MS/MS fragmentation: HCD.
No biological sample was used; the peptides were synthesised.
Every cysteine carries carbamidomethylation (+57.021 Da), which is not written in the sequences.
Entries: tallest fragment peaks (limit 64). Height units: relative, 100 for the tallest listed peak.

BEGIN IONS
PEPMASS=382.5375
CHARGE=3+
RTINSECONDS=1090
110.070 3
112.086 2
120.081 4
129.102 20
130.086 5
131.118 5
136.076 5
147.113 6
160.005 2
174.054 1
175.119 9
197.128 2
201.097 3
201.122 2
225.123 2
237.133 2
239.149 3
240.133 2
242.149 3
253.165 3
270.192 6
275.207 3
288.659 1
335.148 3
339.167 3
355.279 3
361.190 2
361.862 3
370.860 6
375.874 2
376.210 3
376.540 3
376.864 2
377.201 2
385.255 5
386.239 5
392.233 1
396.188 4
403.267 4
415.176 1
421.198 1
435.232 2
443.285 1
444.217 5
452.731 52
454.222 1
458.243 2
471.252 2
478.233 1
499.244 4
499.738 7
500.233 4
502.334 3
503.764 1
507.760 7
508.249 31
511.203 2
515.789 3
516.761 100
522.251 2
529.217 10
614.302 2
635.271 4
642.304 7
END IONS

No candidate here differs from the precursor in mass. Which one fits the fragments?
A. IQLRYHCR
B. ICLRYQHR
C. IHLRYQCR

IQLRYHCR, candidate A. Matched b and y ions stand at 7 for A, 2 for B and 3 for C.

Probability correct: 99%
Peak annotations:
* 175.12 = y1
* 335.15 = y2
* 635.27 = y4
* 396.19 = y5++
* 452.73 = y6++
* 516.76 = y7++
* 242.15 = b2
* 444.22 = y6-NH3++
* 508.25 = y7-NH3++
* 225.12 = b2-NH3
* 376.86 = p-NH3+++
* 270.19 = int(LR)
* 110.07 = imm(H)
* 112.09 = imm(R-NH3)
* 136.08 = imm(Y)
* 377.20 = p-NH3+++ isotope